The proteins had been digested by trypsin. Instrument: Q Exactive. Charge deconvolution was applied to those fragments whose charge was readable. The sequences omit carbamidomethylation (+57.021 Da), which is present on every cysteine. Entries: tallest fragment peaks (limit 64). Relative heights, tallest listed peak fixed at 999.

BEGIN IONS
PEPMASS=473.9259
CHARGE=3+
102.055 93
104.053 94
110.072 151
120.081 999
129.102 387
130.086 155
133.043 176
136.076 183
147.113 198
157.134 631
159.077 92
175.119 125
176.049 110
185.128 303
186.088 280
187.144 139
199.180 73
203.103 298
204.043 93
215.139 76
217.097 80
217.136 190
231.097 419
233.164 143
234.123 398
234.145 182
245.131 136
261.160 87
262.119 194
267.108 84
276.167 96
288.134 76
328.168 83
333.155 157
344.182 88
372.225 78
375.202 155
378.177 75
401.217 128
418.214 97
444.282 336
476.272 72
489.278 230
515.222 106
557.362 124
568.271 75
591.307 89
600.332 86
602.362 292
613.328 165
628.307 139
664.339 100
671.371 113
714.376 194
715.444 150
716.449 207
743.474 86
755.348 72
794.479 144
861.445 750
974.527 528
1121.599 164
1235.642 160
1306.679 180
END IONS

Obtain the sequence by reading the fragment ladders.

Precursor: m/z 473.9259; charge: 3+; neutral mass: 1418.756 Da.

y series, read from the C-terminus, starting from water plus a proton (19.018):
y1 147.113: +128.095 = K
y2 234.145: +87.032 = S
y4 476.272: +242.127 = a gap (could be E + L/I, or K + N, in either order)
y5 613.328: +137.056 = H
y6 714.376: +101.048 = T
y7 861.445: +147.069 = F
y8 974.527: +113.082 = L/I
y9 1121.599: +147.072 = F
y10 1235.642: +114.043 = N
y11 1306.679: +71.037 = A
Going from the last y ion to the whole peptide (MH+): 113.08 = L/I

Result: LANFLFTH{242.127}SK, incomplete where a mass is shown. I and L are not distinguished.

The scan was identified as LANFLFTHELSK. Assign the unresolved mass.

- EL: calculated 242.127, observed 242.127
The whole peptide comes to 1418.756 Da, against 1418.756 measured.

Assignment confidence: confident, 99%
Peak labels:
imm E: 102.06
imm H: 110.07
imm F: 120.08
y1-H2O: 129.10
y1-NH3: 130.09
y1: 147.11
a2: 157.13
b2: 185.13
y2: 234.15
ANF internal: 333.16
NFL internal: 375.20
y4: 476.27
FTHE internal: 515.22
y5: 613.33
y6: 714.38
y7: 861.45
y8: 974.53
y9: 1121.60
y10: 1235.64
y11: 1306.68